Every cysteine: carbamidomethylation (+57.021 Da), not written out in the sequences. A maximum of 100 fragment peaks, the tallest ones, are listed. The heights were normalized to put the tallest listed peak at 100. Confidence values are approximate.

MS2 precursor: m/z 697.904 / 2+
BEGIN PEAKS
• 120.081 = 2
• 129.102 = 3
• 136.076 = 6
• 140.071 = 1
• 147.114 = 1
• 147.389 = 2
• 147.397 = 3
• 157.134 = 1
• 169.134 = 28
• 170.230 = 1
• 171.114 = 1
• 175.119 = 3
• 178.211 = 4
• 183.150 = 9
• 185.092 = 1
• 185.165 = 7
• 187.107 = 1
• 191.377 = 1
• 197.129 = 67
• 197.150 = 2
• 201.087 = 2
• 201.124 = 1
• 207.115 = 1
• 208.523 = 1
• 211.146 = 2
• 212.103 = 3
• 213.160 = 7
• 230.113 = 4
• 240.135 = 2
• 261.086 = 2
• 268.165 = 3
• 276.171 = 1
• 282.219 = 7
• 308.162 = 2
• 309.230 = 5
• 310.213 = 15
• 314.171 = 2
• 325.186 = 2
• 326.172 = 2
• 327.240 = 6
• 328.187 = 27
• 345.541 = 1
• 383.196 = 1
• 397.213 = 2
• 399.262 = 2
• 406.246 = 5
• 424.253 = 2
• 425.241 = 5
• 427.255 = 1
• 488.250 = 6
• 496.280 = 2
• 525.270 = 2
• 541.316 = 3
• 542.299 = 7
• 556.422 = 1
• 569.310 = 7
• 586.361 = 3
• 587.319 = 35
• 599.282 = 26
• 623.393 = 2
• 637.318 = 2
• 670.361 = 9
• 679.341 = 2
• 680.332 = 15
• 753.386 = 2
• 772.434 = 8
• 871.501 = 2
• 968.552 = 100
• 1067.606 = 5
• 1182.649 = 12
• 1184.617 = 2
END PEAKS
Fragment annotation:
175.119	y1 +R
772.434	y7
871.501	y8 +V
968.552	y9 +P
1182.649	y11 +DV
213.160	b2 +IV
328.187	b3 +D
427.255	b4 +V
185.165	a2
399.262	a4
314.171	VDV internal
Plausible peptides:
- IVDVPVGEQLLGR | very high
Chemical formula: C62H107N17O19 | Explained intensity: 33% | Cleavages seen: 6 of 12 | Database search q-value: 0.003 | Measured neutral mass: 1393.793 Da | Termini: one end was not made by the enzyme | Residues whose order the peaks leave open: I1-V2, G7-G12

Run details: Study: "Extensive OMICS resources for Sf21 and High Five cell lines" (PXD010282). Organisms in this study: Spodoptera frugiperda and Trichoplusia ni. Experimental condition: strain: High Five; material: cells; extract: tryptic peptides, high pH reversed-phase prefractionated; method: MaxQuant Andromeda peak list, HCD FTMS. Enzyme used for proteolysis: trypsin. Peaks come from MaxQuant's processed lists, in which most multiply charged fragments are given as 1+.